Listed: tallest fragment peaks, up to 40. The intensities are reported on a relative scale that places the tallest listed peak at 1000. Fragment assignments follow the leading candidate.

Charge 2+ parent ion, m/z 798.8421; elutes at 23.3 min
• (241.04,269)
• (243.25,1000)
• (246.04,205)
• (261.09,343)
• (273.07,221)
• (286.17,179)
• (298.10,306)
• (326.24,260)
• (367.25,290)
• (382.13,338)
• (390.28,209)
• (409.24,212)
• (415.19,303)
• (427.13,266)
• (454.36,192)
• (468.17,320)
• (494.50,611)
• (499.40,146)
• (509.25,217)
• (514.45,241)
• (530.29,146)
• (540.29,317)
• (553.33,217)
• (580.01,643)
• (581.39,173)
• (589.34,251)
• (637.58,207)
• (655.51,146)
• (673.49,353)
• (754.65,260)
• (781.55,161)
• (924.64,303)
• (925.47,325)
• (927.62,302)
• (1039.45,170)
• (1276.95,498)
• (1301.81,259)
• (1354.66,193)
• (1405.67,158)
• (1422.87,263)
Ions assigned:
| m/z | ion |
|---|---|
| 924.64 | y7 |
| 1039.45 | y8 |
| 1354.66 | y11 |
| 243.25 | b2 |
| 673.49 | b6 |
| 1422.87 | b12 |
| 286.17 | y2-H2O |
| 540.29 | b5-H2O |
| 655.51 | b6-H2O |
| 1405.67 | b12-NH3 |
| 530.29 | a5 |
Peptide: LESDIDNETM(ox)EER (prob. 90%)
Theoretical neutral mass: 1595.6621 Da | Cleavages seen: 4 of 12 | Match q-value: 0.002 | Taxon: Mus musculus | Measured neutral mass: 1595.670 Da

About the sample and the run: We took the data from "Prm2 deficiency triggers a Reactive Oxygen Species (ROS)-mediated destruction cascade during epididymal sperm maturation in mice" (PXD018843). The sample comes from Mus musculus. Protein cleavage by trypsin. How were the spectra acquired? On LTQ Orbitrap Elite, using CID. Expect fragment mass errors of up to 0.5 m/z.